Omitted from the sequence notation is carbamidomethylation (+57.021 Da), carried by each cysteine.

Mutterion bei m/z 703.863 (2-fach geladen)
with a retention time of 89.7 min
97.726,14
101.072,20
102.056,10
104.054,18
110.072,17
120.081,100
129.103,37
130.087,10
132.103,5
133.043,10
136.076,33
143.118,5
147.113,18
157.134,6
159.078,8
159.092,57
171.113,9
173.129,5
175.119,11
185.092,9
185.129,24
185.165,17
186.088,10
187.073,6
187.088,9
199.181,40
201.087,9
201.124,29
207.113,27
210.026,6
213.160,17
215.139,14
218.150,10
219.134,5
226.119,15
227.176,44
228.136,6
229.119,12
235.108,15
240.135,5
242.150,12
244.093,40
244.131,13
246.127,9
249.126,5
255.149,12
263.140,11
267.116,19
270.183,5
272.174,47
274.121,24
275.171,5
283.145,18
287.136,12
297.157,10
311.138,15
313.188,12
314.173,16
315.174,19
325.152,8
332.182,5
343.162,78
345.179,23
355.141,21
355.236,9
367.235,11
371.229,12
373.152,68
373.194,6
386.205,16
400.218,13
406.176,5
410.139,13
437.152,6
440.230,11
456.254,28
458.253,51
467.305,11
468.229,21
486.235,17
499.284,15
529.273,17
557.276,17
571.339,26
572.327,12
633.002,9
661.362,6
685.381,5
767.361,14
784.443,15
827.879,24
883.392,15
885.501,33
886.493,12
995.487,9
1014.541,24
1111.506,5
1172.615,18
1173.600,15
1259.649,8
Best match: FSGTETNVIWPR
ID confidence: confident
Calculated mass: 1405.6990 Da | Explained intensity: 27% | Cleavages seen: 9 of 11 | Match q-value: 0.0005 | From protein: GTP:AMP phosphotransferase, mitochondrial (NEMVEDRAFT_v1g184404, A7S170) | Position in protein: 183-194 | Neutral mass: 1405.711 Da
Fragment matches:
120.081 Imm-F
159.092 Imm-W
458.253 y3
272.174 y2
885.501 y7
207.113 a2
571.339 y4
274.121 b3-H2O
1014.541 y8
1172.615 y10
235.108 b2
784.443 y6
255.149 y2-NH3
175.119 y1
102.056 Imm-E
1259.649 y11

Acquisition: Organism: Nematostella vectensis. The sample: material: whole polyps (3 females pooled); strain: North Carolina population; treatment: control (20 °C, normal conditions). Proteins were subjected to digestion with trypsin. Mass spectrometer Q Exactive, fragmentation HCD.